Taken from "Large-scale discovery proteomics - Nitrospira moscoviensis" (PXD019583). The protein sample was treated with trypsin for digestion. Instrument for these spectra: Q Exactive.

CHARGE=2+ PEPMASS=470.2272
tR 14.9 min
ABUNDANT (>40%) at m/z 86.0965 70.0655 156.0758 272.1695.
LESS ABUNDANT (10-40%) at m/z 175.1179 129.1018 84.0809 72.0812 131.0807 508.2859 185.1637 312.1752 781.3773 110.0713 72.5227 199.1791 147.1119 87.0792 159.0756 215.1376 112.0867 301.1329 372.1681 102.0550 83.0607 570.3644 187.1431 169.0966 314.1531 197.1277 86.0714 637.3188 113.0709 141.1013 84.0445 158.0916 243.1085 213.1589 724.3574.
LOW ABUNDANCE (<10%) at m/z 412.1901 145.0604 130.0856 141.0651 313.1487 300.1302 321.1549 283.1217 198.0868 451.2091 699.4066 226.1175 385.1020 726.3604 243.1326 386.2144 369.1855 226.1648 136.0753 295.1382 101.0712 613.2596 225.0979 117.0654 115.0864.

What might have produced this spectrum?
ASGSEGLYR
Est. probability: 0.99
Not ruled out: none

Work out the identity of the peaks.
84.0445: immonium E-H2O; 86.0965: immonium L/I; 102.0550: immonium E; 112.0867: immonium R-NH3; 131.0807: a2; 136.0753: immonium Y; 141.0651: b2-H2O; 158.0916: y1-NH3; 159.0756: b2; 175.1179: y1; 198.0868: b3-H2O; 321.1549: y2-NH3; 508.2859: y4; 637.3188: y5; 724.3574: y6; 781.3773: y7

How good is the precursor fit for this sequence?
Error in ppm: -6.3 (calculated m/z 470.2302).

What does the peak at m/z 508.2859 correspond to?
Peak at m/z 508.2859, assigned y4: the last 4 residues (GLYR), charge 1+.

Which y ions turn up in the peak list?
y1, y4, y5, y6 and y7.

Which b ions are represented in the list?
b2.